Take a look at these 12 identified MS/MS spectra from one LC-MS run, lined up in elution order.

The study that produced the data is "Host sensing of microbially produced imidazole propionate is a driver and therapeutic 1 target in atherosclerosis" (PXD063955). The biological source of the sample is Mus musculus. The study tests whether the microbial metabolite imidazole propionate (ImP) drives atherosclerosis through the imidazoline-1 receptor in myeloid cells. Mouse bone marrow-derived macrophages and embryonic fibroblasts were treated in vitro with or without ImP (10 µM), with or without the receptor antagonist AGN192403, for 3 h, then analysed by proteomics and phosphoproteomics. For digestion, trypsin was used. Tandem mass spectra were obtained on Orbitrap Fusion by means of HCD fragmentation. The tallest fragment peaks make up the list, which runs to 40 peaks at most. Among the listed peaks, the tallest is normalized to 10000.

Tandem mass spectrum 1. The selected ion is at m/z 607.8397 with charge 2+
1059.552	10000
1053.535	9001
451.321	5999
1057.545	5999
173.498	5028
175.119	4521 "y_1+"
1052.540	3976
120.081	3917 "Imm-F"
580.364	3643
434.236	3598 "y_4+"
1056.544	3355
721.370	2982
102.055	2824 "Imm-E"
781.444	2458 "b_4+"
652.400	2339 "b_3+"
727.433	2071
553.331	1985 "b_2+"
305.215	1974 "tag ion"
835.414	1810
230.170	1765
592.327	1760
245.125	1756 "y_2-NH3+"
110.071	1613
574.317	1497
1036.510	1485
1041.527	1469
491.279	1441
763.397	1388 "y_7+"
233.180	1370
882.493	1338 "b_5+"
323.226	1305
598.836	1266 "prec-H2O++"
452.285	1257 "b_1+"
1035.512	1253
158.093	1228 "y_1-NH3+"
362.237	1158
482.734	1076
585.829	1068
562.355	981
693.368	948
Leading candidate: [+304.2071]-FTVETASR (confidence 0.99)
Theoretical neutral mass: 1213.6627 Da | Species: Mus musculus

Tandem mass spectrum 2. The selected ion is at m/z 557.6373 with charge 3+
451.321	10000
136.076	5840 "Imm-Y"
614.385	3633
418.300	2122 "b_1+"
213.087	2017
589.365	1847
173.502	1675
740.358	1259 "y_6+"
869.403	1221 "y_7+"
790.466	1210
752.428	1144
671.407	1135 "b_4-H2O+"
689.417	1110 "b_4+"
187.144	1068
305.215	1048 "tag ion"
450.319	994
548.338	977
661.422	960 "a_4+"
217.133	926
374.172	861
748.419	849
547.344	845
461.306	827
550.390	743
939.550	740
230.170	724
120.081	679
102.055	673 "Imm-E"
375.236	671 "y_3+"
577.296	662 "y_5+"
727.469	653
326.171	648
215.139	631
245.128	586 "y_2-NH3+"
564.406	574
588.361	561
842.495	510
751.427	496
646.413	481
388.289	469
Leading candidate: [+304.2071]-LPSSIEYSDLSR (confidence 0.99)
Theoretical neutral mass: 1669.8848 Da | Species: Mus musculus

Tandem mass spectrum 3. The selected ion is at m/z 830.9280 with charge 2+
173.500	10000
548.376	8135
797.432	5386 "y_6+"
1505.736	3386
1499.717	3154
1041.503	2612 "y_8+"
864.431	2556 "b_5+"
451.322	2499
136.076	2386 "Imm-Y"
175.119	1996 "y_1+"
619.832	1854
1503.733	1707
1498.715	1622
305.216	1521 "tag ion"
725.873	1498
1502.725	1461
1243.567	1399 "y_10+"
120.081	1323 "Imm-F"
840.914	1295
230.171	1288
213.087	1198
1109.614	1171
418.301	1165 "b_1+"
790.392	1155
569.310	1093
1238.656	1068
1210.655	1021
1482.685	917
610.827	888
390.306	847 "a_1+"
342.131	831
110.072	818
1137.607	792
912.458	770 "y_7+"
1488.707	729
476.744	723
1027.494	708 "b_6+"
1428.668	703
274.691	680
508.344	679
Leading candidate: [+304.2071]-LSDEDYAQFIR (confidence 0.99)
Theoretical neutral mass: 1659.8429 Da | Species: Mus musculus

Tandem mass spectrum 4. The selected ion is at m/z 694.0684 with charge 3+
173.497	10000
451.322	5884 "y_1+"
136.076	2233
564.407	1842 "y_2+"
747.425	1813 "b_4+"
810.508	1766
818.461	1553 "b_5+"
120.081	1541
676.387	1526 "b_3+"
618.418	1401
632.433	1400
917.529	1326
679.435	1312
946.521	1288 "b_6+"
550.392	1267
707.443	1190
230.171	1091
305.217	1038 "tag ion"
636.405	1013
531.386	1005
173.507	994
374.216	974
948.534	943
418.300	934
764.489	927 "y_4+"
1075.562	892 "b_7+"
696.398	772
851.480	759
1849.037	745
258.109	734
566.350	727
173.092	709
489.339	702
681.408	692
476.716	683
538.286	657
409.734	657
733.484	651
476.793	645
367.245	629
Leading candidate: [+304.2071]-ELEAAQEQLAELK[+304.2071] (confidence 0.98)
Theoretical neutral mass: 2079.1709 Da | Species: Mus musculus

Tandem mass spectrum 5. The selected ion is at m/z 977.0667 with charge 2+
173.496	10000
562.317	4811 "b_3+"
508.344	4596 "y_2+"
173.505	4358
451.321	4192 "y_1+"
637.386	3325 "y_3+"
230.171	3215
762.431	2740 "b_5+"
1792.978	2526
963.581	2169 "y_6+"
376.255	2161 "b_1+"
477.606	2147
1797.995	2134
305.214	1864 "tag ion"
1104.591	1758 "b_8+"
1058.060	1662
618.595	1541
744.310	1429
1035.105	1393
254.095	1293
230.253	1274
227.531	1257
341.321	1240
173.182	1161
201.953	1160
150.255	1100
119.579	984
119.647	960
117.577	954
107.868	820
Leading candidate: [+304.2071]-AADISLDNLVEGK[+304.2071] (confidence 0.99)
Theoretical neutral mass: 1952.1076 Da

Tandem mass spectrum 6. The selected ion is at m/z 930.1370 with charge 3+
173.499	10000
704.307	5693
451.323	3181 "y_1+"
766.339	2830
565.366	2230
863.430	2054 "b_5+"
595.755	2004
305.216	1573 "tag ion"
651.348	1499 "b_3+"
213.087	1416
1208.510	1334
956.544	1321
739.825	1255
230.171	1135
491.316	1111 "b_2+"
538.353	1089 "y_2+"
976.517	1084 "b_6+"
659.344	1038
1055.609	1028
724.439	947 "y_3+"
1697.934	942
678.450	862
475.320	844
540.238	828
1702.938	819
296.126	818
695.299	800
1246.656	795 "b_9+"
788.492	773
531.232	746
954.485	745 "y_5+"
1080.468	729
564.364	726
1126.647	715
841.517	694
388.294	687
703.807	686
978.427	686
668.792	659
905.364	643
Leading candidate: [+304.2071]-SVC[+57.0215]PDLVGNAPASFDDDWSK[+304.2071] (confidence 0.90)
Theoretical neutral mass: 2787.3671 Da | Species: Mus musculus

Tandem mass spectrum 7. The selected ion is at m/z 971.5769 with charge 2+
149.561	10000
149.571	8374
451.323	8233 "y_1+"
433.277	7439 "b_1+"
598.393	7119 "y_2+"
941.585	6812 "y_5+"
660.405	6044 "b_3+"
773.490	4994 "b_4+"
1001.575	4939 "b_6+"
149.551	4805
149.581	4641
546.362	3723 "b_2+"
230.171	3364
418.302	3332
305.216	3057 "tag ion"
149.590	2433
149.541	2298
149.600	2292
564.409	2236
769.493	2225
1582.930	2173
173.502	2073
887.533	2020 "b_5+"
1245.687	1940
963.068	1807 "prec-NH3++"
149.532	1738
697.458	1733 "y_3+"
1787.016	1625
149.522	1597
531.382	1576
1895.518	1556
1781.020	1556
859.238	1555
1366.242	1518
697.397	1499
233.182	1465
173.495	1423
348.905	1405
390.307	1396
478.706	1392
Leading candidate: [+304.2071]-QININNPFVFK[+304.2071] (confidence 0.99)
Theoretical neutral mass: 1941.1333 Da | Species: Mus musculus

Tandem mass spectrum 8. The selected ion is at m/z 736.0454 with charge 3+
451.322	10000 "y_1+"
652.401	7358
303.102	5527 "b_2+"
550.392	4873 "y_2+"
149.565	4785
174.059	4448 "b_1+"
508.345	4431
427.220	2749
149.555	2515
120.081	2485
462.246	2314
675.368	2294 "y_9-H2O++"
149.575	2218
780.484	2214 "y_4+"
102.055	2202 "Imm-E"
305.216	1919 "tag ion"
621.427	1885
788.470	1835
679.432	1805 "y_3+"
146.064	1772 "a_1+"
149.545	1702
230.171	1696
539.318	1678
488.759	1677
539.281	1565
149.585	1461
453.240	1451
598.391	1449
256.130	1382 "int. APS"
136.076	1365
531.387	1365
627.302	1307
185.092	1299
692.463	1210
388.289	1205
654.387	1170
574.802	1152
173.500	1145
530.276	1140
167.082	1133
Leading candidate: [+42.0106]-MEAPAPSLTEEDLTEVK[+304.2071] (confidence 0.90)
Theoretical neutral mass: 2205.1047 Da | Species: Mus musculus

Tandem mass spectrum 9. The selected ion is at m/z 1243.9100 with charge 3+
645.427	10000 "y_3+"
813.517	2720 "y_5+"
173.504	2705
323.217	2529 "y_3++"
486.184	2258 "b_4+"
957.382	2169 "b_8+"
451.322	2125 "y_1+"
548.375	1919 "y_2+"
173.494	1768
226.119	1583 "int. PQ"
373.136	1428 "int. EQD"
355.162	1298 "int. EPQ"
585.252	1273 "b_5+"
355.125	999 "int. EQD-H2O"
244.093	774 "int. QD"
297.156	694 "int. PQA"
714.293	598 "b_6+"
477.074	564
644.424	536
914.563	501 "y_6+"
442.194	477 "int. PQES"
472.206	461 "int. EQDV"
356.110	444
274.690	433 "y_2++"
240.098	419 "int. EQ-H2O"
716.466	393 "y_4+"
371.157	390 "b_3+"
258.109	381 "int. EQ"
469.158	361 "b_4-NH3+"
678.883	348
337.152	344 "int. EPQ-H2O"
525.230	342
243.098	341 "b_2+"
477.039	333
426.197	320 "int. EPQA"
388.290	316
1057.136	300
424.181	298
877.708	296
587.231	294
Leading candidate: [+42.0106]-AEQDVENELLDYDEDEEPQAPQESTPAPPK[+304.2071] (confidence 0.90)
Theoretical neutral mass: 3728.7026 Da | Species: Mus musculus

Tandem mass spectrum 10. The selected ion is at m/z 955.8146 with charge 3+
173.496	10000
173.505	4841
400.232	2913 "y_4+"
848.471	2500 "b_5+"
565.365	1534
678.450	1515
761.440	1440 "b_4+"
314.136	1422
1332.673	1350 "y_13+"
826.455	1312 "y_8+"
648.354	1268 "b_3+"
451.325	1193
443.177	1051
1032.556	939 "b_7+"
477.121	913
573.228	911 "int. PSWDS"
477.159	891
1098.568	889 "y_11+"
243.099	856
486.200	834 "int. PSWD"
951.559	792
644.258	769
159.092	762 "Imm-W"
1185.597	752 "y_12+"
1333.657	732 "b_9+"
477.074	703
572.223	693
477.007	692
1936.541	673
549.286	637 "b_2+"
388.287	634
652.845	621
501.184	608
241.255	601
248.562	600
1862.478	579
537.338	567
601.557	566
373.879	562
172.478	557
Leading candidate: [+304.2071]-DEVLSPSWDSLFSGSQGQLQPGAR (confidence 0.90)
Theoretical neutral mass: 2864.4265 Da | Species: Mus musculus

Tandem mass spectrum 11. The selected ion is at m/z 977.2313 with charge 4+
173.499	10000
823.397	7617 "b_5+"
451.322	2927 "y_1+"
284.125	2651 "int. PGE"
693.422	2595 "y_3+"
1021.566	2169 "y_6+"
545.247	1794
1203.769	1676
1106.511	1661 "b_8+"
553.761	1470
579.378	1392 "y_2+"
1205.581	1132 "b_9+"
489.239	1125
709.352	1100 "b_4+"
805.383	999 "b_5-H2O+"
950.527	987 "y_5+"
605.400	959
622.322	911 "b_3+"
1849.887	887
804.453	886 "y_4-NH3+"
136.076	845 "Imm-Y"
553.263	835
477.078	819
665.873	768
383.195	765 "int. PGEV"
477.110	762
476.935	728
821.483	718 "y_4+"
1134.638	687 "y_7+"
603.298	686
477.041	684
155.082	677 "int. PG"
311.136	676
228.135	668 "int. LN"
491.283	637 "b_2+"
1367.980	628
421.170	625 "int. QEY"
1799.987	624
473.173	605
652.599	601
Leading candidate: [+304.2071]-GEMSNPGEVC[+57.0215]SALNLC[+57.0215]QSLQEYLAEQNQK[+304.2071] (confidence 0.90)
Theoretical neutral mass: 3904.8891 Da | Species: Mus musculus

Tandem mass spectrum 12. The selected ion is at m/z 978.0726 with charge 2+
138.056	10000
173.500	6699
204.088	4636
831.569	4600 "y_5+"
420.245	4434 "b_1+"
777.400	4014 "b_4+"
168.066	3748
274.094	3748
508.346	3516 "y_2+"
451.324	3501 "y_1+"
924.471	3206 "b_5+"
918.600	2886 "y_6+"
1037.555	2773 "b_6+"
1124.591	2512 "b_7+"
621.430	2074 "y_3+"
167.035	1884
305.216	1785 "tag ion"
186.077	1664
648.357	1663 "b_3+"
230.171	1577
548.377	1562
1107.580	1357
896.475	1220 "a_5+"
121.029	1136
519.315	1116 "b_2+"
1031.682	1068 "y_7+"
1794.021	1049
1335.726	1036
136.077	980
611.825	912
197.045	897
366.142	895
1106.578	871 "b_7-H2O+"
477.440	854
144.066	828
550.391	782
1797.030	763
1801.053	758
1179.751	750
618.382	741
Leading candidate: [+304.2071]-DVEEFLSPLLGK[+304.2071] (confidence 0.99)
Theoretical neutral mass: 1954.1272 Da | Species: Mus musculus